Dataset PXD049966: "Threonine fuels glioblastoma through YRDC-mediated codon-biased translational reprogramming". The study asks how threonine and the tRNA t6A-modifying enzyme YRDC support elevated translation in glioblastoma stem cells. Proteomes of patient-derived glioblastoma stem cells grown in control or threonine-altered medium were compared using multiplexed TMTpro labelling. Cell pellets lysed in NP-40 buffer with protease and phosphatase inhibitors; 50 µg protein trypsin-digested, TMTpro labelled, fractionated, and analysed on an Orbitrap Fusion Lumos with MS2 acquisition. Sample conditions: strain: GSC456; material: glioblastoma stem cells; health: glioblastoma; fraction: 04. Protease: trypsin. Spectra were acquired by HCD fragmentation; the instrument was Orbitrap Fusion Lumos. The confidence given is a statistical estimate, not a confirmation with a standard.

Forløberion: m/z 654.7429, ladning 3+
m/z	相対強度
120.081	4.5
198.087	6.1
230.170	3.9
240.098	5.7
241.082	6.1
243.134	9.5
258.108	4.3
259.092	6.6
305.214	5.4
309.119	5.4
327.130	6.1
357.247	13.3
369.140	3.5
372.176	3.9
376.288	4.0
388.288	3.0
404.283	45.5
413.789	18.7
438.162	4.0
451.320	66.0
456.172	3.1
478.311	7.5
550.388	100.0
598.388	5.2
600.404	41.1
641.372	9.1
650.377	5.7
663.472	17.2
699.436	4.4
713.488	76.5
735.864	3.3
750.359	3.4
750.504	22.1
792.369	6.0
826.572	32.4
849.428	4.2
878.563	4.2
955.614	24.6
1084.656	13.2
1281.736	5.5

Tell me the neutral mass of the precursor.
1961.207 Da, calculated as (m/z − 1.00728) × 3.

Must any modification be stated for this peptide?
Yes. Reportable: a TMTpro tag on the N-terminus and a TMTpro tag on K12.

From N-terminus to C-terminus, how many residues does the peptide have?
A total of 12 residues.

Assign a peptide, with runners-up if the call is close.
(+304.21)-VPVLLEEQSIVK(+304.21)
Match probability: 99%

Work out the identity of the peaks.
240.098 -> int. EQ-H2O, 241.082 -> int. EE-H2O, 243.134 -> int. LE, 258.108 -> int. EQ, 259.092 -> int. EE, 305.214 -> cleaved tag, 372.176 -> int. LEE, 376.288 -> a_1, 404.283 -> b_1, 451.320 -> y_1, 550.388 -> y_2, 600.404 -> b_3, 663.472 -> y_3, 713.488 -> b_4, 750.504 -> y_4, 826.572 -> b_5, 878.563 -> y_5, 955.614 -> b_6, 1084.656 -> b_7, 1281.736 -> b_9-H2O

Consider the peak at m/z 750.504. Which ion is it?
m/z 750.504 is assigned as y_4, that is, the last 4 residues (SIVK), charge 1+.